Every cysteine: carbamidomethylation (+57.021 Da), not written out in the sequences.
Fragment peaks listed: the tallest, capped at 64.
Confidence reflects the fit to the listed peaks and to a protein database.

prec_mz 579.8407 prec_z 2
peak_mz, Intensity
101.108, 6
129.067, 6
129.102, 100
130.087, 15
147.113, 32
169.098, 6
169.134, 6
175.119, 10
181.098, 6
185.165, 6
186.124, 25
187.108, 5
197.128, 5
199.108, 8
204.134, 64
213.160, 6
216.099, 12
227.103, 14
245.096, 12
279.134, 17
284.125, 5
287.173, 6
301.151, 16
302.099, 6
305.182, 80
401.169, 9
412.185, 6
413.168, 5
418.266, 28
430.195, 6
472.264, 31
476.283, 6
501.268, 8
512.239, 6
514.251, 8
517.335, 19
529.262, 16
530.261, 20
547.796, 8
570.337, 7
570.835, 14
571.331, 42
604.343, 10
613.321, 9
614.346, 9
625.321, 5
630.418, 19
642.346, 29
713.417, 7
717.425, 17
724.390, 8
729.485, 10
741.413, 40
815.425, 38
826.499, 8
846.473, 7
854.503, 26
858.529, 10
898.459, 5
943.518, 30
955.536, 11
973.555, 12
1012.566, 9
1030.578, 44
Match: KGDEVIVITGK, 99%
PTMs: none
Chemical formula: C51H91N13O17
Monoisotopic mass: 1157.6656 Da
Precursor mass error: +1.1 ppm
Explained intensity: 71%
Cleavages seen: 10 of 10
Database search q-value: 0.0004
Order not shown by the fragments: none
Fragment annotation:
101.11	a(1)
129.10	y(1)-H2O
130.09	y(1)-NH3
147.11	y(1)
169.10	b(2)-NH3
185.17	int VI-CO
186.12	b(2)
187.11	y(2)-NH3
204.13	y(2)
213.16	int VI
284.13	b(3)-NH3
287.17	y(3)-H2O
301.15	b(3)
302.10	int GDE
305.18	y(3)
401.17	int GDEV
412.19	b(4)-H2O
413.17	b(4)-NH3
418.27	y(4)
430.20	b(4)
501.27	a(5)
512.24	b(5)-NH3
517.34	y(5)
529.26	b(5)
570.84	prec-H2O^2+
571.33	prec-NH3^2+
625.32	b(6)-NH3
630.42	y(6)
642.35	b(6)
713.42	a(7)
724.39	b(7)-NH3
729.49	y(7)
741.41	b(7)
826.50	a(8)
854.50	b(8)
858.53	y(8)
973.56	y(9)
1012.57	b(10)
1030.58	y(10)

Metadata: Species in the dataset: Homo sapiens and Burkholderia thailandensis. The proteins underwent trypsin digestion. Mass spectrometer: Q Exactive.